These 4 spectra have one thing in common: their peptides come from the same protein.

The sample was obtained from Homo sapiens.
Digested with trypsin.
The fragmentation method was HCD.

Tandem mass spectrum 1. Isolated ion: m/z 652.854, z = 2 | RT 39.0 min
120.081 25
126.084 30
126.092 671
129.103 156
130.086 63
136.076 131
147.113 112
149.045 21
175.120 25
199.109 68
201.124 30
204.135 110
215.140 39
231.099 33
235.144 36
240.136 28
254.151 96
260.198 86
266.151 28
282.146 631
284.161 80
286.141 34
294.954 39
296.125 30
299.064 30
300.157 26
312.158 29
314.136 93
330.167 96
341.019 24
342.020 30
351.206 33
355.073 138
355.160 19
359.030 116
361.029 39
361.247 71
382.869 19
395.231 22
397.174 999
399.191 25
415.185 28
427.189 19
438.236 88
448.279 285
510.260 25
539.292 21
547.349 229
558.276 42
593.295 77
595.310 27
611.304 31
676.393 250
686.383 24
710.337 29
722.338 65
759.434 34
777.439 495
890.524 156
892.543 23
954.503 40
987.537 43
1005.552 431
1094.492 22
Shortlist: {"[Acetyl]-EKDLTEVSTLK": "probable, 90%", "EK[Acetyl]DLTEVSTLK": "outside chance, 10%"}
Localization is not certain.
Ion assignments, taking the likeliest candidate: y1-H2O (129.10) | y1-NH3 (130.09) | y1 (147.11) | internal-LT (215.14) | internal-TE (231.10) | y2 (260.20) | b2-H2O (282.15) | b2 (300.16) | internal-DLT-H2O (312.16) | internal-DLT (330.17) | y3 (361.25) | b3-H2O (397.17) | b3 (415.19) | y4 (448.28) | b4-H2O (510.26) | y5 (547.35) | b5-H2O (611.30) | y6 (676.39) | y7-H2O (759.43) | y7 (777.44) | y8 (890.52) | y9-H2O (987.54) | y9 (1005.55)

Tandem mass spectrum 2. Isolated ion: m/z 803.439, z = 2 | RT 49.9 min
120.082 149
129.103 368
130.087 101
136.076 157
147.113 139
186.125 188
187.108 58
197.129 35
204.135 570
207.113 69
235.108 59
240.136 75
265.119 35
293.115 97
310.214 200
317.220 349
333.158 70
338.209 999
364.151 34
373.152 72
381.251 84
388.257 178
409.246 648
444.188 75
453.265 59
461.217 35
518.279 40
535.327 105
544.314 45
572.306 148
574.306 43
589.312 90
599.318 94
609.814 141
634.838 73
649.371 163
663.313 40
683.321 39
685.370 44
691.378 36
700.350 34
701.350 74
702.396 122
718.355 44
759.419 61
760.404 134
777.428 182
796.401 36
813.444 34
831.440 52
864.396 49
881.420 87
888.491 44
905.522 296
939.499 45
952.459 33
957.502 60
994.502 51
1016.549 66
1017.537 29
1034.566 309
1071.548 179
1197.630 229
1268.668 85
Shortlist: {"[Gln->pyro-Glu]-QLLAYEKQNFALGK": "secure, 99%"}
Ion assignments: imm(F) (120.08) | y1-H2O (129.10) | y1-NH3 (130.09) | imm(Y) (136.08) | y1 (147.11) | y2-H2O (186.13) | y2-NH3 (187.11) | a2 (197.13) | y2 (204.14) | b2-H2O (207.11) | internal-AY (235.11) | internal-YE-CO (265.12) | internal-YE (293.12) | a3 (310.21) | y3 (317.22) | internal-NFA (333.16) | b3 (338.21) | internal-AYE (364.15) | a4 (381.25) | y4 (388.26) | b4 (409.25) | y8++ (453.27) | internal-QNFA (461.22) | y5 (535.33) | a5 (544.31) | b5 (572.31) | y10++ (599.32) | b10++ (609.81) | y11++ (634.84) | y6 (649.37) | y12++ (691.38) | b6 (701.35) | y7-NH3 (760.40) | y7 (777.43) | y8-NH3 (888.49) | y8 (905.52) | b8-H2O (939.50) | b8 (957.50) | y9-H2O (1016.55) | y9-NH3 (1017.54) | y9 (1034.57) | b9 (1071.55) | y10 (1197.63) | y11 (1268.67)

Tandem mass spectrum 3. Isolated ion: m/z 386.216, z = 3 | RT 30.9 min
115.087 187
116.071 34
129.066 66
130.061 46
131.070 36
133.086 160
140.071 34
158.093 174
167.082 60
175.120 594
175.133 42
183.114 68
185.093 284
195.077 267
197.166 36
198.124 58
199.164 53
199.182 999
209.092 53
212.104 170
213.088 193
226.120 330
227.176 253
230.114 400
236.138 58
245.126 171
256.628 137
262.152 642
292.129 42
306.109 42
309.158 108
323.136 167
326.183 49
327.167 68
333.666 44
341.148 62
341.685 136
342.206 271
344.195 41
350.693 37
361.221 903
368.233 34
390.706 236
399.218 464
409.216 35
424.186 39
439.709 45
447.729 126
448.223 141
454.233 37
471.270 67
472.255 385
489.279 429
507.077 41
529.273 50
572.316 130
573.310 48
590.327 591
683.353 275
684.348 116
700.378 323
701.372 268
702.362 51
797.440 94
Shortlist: {"LIDPQTQVSR": "secure, 99%"}
Ion assignments: y1-NH3 (158.09) | y1 (175.12) | internal-DP-CO (185.09) | internal-PQ-CO (198.12) | a2 (199.18) | internal-QT-H2O (212.10) | internal-DP (213.09) | internal-PQ (226.12) | b2 (227.18) | internal-QT (230.11) | y4-H2O++ (236.14) | y2-NH3 (245.13) | y2 (262.15) | internal-PQT-H2O (309.16) | internal-PQT (327.17) | internal-DPQ (341.15) | b3 (342.21) | y3-NH3 (344.20) | y6-H2O++ (350.69) | y3 (361.22) | y7-H2O++ (399.22) | internal-IDPQ (454.23) | y4-H2O (471.27) | y4-NH3 (472.26) | y4 (489.28) | y5-H2O (572.32) | y5 (590.33) | y6-H2O (700.38)

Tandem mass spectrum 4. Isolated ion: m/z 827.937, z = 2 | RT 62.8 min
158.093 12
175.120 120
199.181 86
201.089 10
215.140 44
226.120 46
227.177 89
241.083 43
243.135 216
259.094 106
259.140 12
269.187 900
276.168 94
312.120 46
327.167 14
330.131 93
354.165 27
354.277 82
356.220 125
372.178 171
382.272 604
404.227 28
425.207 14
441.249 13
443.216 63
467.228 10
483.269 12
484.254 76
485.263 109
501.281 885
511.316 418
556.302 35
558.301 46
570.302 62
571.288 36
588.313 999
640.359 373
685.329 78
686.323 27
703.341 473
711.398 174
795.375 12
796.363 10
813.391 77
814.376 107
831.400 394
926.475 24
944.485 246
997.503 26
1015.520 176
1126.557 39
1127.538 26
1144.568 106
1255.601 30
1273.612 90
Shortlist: {"[Acetyl]-LLLEEALQDSPQTR": "secure, 99%"}
Ion assignments: y1-NH3 (158.09) | y1 (175.12) | internal-LL-CO (199.18) | internal-EA (201.09) | internal-LE-CO (215.14) | internal-PQ (226.12) | internal-LL (227.18) | internal-EE-H2O (241.08) | internal-LE (243.14) | internal-EE (259.09) | y2-NH3 (259.14) | b2 (269.19) | y2 (276.17) | internal-EEA-H2O (312.12) | internal-PQT (327.17) | internal-EEA (330.13) | internal-LEE-H2O (354.17) | a3 (354.28) | internal-LLE (356.22) | internal-LEE (372.18) | b3 (382.27) | y3 (404.23) | internal-LEEA (443.22) | y4-H2O (483.27) | y4-NH3 (484.25) | internal-LLEE (485.26) | y4 (501.28) | b4 (511.32) | y5-H2O (570.30) | y5-NH3 (571.29) | y5 (588.31) | b5 (640.36) | y6-H2O (685.33) | y6 (703.34) | b6 (711.40) | y7-H2O (813.39) | y7-NH3 (814.38) | y7 (831.40) | y8-H2O (926.48) | y8 (944.49) | y9-H2O (997.50) | y9 (1015.52) | y10-H2O (1126.56) | y10-NH3 (1127.54) | y10 (1144.57) | y11-H2O (1255.60) | y11 (1273.61)

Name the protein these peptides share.
DCC-interacting protein 13-beta (APPL2, Q8NEU8).

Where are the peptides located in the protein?
LLLEEALQDSPQTR (7-20), QLLAYEKQNFALGK (64-77), EKDLTEVSTLK (120-130), LIDPQTQVSR (546-555).

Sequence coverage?
Of the 664 residues in the protein, the peptides cover 49, or 7%.